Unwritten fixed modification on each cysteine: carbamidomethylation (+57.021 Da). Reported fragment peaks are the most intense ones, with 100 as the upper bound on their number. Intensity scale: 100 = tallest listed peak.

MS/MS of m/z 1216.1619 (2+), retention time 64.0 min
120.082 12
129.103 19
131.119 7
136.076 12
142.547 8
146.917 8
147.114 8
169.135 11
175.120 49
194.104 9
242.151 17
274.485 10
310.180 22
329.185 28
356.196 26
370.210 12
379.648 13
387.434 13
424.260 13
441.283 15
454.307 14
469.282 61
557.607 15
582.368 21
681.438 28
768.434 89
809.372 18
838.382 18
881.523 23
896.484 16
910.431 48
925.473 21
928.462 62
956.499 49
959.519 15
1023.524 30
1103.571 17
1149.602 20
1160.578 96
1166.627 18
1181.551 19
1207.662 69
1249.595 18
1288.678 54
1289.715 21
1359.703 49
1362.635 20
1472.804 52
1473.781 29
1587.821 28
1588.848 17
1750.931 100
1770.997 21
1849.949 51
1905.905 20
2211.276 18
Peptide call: GAVGALLVYDIAKHLTYENVER
Conf.: firm, 99%
Other contenders: none in contention
Elemental formula: C110H175N29O33
Observed mass: 2430.309 Da
Residues whose order the peaks leave open: G1-A5, Y17-E21
Matched peaks: 175.120 -> y(1); 809.372 -> y(6); 910.431 -> y(7); 1023.524 -> y(8); 1160.578 -> y(9); 1288.678 -> y(10); 1359.703 -> y(11); 1472.804 -> y(12); 1587.821 -> y(13); 1849.949 -> y(15); 925.473 -> y(15)^2; 356.196 -> b(5); 469.282 -> b(6); 582.368 -> b(7); 681.438 -> b(8); 959.519 -> b(10); 441.283 -> a(6); 1207.662 -> precursor-17^2; 242.151 -> int GAL; 136.076 -> Imm-Y

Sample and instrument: The sample analysed here came from Homo sapiens. The protease used was trypsin. Peptides were fragmented with HCD.